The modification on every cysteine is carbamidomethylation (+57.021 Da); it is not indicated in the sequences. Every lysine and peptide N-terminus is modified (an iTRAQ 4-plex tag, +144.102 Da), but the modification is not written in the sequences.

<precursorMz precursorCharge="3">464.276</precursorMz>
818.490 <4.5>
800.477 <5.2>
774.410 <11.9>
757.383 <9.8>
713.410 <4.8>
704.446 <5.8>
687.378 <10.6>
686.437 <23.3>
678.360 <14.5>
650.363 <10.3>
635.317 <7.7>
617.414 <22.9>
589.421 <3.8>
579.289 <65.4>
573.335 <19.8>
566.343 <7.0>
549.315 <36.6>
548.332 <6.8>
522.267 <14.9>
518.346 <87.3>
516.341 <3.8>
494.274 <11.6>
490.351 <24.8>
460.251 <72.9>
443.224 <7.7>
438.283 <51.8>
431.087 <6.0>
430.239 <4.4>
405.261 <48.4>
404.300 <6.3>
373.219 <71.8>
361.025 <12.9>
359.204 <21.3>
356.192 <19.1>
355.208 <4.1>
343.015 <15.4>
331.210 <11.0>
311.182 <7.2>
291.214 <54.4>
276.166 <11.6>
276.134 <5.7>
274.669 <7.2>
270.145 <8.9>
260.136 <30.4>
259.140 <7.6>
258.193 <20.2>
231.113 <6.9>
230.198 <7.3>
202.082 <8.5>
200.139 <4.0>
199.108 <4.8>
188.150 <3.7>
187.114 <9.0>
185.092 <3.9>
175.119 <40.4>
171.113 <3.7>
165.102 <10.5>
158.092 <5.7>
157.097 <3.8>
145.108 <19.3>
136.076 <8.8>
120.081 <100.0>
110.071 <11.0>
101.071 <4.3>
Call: IFLVSNLSPTR (99%)
Modified residues: only the fixed ones
Calculated monoisotopic mass: 1389.8102 Da
Explained intensity: 60%
Cleavages seen: 10 of 10
Protein: Interferon-inducible GTPase 5 (Irgc, Q8C262)
Position in protein: 211-221
Taxon: Mus musculus
Observed mass: 1389.806 Da
Order not shown by the fragments: none
Peak assignments: y1 (175.119); y2 (276.166); y3 (373.219); y3^2+ (187.114); y4 (460.251); y5 (573.335); y6 (687.378); y7 (774.410); b1 (258.193); b2 (405.261); b3 (518.346); b4 (617.414); b5 (704.446); b6 (818.490); y1-NH3 (158.092); y2-NH3 (259.140); y3-H2O (355.208); y3-NH3 (356.192); y4-NH3 (443.224); y7-NH3 (757.383); b5-H2O (686.437); b6-H2O (800.477); a1 (230.198); a3 (490.351); a4 (589.421); internal SP-CO (157.097); internal PT-CO (171.113); internal SP (185.092); internal PT (199.108); internal SN (202.082); imm(F) (120.081); intact tag (145.108)

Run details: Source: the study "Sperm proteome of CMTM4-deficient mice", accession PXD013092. Species sampled: Mus musculus. Sample details: material: sperm; itraq mix: Cmtm4 knockout and wild type. The sample was digested using trypsin. Instrument of acquisition: Q Exactive.